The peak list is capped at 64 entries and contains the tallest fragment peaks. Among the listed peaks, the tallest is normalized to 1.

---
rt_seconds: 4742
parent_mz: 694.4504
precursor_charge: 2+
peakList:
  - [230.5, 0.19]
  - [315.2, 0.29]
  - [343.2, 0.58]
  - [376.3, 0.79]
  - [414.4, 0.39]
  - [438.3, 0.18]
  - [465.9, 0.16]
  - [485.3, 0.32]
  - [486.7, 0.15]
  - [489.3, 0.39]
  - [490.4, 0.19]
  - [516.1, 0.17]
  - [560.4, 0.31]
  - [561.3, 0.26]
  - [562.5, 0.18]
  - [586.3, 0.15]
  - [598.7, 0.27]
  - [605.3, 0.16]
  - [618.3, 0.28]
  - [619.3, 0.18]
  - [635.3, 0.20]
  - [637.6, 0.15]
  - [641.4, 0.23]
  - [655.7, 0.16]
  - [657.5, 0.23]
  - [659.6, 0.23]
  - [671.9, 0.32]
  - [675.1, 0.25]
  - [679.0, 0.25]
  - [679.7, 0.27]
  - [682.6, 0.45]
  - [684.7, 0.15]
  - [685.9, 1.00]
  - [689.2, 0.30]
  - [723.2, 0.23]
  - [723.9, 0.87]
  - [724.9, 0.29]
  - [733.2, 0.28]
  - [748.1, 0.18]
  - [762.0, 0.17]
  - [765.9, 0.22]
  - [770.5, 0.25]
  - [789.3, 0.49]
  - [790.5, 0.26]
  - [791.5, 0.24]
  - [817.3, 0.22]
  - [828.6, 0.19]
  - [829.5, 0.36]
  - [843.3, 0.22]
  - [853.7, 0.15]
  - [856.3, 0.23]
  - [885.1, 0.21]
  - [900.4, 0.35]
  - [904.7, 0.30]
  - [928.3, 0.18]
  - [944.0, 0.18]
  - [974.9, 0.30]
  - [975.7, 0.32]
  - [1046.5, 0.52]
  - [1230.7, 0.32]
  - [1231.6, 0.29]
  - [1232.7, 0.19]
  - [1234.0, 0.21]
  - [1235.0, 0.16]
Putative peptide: (tmt)-LAALTEALK(tmt), 99%
Elemental formula: C58[13C]8H116N12[15N]2O17; Monoisotopic mass: 1386.8852 Da; Error: +0.8 ppm; Matched intensity: 21%; Backbone bonds with an ion: 7 of 8; From protein: Protein SHQ1 homolog (Shq1, Q7TMX5); Neutral mass: 1386.886 Da
What each peak is: 315.2 -> a1+, 343.2 -> b1+, 376.3 -> y1+, 414.4 -> b2+, 485.3 -> b3+, 489.3 -> y2+, 560.4 -> y3+, 689.2 -> y4+, 828.6 -> b6+, 974.9 -> y7+

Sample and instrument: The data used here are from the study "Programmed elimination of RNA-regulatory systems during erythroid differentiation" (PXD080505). The study covers Homo sapiens and Mus musculus. Sample details: material: sorted blood reticulocytes; method: TMT multiplexed, SPS-MS3 with FAIMS; fraction: BPRP fraction 07. Enzyme: trypsin. Precursor fragmentation: CID. MS2 resolution: low (0.5 m/z tolerance).